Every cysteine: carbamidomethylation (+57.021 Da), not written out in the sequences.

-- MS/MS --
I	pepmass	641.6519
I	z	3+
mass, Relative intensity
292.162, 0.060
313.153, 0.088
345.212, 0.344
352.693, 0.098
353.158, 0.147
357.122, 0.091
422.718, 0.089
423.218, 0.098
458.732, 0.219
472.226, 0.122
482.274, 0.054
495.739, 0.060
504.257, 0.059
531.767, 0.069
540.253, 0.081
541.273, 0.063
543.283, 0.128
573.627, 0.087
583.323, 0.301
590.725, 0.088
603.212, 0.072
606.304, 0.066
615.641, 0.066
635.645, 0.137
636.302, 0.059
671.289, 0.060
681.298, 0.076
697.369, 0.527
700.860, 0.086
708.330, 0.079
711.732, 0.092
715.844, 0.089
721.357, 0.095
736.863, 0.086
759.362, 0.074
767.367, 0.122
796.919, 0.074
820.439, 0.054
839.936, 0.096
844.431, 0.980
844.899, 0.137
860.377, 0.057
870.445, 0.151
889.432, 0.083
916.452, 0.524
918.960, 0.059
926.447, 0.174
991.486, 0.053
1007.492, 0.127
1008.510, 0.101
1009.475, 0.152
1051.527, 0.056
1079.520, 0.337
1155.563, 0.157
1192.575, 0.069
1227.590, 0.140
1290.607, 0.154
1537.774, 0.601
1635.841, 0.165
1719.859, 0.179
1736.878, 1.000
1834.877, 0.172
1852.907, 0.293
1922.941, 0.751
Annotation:
- y8, 1079.520
- y14, 1635.841
- y16++ +ES, 926.447
- b9, 844.431
- b9++, 422.718
- y8-NH3++, 531.767
- y16-NH3, 1834.877
- b6-H2O, 540.253
- prec-H2O+++, 635.645
Possible peptides:
* AESAQASAKM[Oxidation]LQEMQRK, probability 35%
* AESAQASAKMLQEM[Oxidation]QRK, probability 25%
Positional isomers that this scan does not fully resolve.

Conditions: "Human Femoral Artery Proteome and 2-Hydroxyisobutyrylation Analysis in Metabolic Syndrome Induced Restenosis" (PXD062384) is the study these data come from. This one is from Homo sapiens. Proteins were cut into peptides with trypsin. Spectrometer: timsTOF Pro. Multiply charged fragments may be listed at their singly charged m/z, since the data were charge-deconvoluted.